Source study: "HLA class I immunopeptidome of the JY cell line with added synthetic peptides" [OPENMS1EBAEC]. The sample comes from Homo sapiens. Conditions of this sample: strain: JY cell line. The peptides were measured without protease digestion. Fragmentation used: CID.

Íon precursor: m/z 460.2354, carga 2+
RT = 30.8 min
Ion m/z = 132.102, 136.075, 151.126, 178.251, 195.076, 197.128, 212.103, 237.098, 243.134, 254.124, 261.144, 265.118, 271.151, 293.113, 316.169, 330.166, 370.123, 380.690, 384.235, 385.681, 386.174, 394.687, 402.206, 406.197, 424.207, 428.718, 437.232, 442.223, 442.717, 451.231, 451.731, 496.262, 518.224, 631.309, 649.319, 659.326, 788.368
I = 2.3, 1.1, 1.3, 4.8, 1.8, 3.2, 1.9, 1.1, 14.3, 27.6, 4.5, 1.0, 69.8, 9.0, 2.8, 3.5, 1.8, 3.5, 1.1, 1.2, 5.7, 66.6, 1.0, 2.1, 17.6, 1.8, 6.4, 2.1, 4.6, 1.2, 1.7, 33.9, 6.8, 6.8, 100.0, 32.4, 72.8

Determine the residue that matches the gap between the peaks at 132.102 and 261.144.
Peak-to-peak difference 129.042; matches glutamate (E), residue mass 129.043.

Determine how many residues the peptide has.
Residue count: 8.

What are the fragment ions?
y1 +L 132.102
y2 +E 261.144
y3 +Y 424.207
y6 +PGA 649.319
b2 +NR 271.151
b5 +PGA 496.262
b6 +Y 659.326
b6^2 330.166
b7 +E 788.368
b7^2 394.687
y2-H2O 243.134
y3-H2O 406.197
y6-H2O 631.309
b2-NH3 254.124
b7-H2O^2 385.681
b7-NH3^2 386.174
prec-H2O^2 451.231
YE-CO internal 265.118
YE internal 293.113
PGAYE internal 518.224
immonium Y 136.075

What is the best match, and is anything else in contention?
NRPGAYEL (95%)